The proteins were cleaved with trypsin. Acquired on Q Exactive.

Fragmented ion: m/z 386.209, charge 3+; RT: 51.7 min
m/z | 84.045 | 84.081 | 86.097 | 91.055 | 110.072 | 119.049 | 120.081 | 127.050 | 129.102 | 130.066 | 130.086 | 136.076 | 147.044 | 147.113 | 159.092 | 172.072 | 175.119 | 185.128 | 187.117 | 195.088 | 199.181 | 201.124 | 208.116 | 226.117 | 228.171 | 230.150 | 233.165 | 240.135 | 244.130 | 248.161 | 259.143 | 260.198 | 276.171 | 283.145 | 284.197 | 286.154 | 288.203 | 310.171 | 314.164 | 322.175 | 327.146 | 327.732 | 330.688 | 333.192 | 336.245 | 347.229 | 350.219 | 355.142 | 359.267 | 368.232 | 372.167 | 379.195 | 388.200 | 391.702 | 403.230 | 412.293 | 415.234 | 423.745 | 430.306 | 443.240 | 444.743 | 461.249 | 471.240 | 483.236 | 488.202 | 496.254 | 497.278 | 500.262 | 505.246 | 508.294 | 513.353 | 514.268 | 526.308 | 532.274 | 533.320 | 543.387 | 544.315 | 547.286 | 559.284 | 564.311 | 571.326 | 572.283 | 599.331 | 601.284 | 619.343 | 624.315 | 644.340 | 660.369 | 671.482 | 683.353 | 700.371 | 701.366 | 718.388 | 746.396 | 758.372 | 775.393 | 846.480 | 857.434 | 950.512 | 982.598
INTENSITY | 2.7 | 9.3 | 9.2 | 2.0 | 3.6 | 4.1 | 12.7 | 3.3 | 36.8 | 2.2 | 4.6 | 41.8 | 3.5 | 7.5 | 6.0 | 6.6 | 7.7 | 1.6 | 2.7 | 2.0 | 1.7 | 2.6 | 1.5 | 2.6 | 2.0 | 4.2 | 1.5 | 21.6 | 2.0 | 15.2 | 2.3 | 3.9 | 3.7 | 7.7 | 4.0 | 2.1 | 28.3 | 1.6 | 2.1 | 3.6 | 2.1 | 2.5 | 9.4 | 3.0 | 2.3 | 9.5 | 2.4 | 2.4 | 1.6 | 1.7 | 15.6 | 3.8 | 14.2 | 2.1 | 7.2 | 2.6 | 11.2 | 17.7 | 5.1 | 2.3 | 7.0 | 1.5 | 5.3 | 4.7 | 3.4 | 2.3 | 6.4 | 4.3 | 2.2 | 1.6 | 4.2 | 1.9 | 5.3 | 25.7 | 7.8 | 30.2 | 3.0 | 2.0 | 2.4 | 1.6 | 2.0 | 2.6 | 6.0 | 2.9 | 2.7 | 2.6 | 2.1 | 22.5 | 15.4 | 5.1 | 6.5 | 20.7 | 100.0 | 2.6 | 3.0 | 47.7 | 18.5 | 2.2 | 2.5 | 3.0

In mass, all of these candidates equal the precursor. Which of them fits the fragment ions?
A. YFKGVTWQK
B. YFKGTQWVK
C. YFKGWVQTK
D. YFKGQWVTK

Chosen: D (YFKGQWVTK). A count of matched b and y ions gives 7 for A, 6 for B, 7 for C and 9 for D.

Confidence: 0.99
Peak identities: 718.388 y6, 136.076 Y immonium, 129.102 y1-H2O, 240.135 y6^3, 701.366 y6-NH3, 846.480 y7, 423.745 y7^2, 372.167 GQW internal, 248.161 y2, 120.081 F immonium, 415.234 y7-NH3^2, 347.229 y3, 84.081 K-NH3 immonium, 283.145 a2, 147.113 y1, 700.371 y6-H2O, 497.278 y8^2, 159.092 W immonium, 130.086 y1-NH3, 500.262 KGQW internal, 230.150 y2-H2O, 333.192 FKG internal, 84.045 Q-NH3 immonium, 624.315 b5, 496.254 b4, 644.340 y5-NH3, 461.249 FKGQ internal